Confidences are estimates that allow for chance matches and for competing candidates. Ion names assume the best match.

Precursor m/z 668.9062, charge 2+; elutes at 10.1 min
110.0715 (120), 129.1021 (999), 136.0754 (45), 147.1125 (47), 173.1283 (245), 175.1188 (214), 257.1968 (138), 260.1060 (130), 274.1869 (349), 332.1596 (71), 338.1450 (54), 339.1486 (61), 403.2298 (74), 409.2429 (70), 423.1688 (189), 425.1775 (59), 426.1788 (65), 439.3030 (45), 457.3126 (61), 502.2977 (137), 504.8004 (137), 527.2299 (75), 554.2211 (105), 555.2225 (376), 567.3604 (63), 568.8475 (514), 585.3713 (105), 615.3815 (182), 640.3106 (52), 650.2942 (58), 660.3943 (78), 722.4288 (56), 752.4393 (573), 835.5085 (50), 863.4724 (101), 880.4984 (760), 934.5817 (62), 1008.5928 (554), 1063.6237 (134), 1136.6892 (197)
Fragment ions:
175.1188	y1
274.1869	y2
403.2298	y3
502.2977	y4
615.3815	y5
752.4393	y6
880.4984	y7
1008.5928	y8
504.8004	y8^2
1136.6892	y9
568.8475	y9^2
457.3126	b4
585.3713	b5
722.4288	b6
835.5085	b7
934.5817	b8
1063.6237	b9
863.4724	y7-17
439.3030	b4-18
567.3604	b5-18
173.1283	a2
660.3943	precursor-17^2
257.1968	internal KK
110.0715	immonium H
Candidates, best first:
#1 SIKKQHLVEVR, high, 99%
Theoretical neutral mass: 1335.7987 Da; Mass error: -0.6 ppm; Share of listed intensity explained: 67%; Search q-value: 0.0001; Protein match: Cytoplasmic dynein 1 heavy chain 1 (DYNC1H1, Q14204); Order not shown by the fragments: S1-I2

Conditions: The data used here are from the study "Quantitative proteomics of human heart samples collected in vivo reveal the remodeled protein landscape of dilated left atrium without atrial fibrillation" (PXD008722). Source organism: Homo sapiens. The sample: material: right atrium biopsy; clinical group: mitral valve regurgitation; fraction: 10. Proteins were proteolysed with trypsin. Spectra were acquired by HCD fragmentation; the instrument was Q Exactive.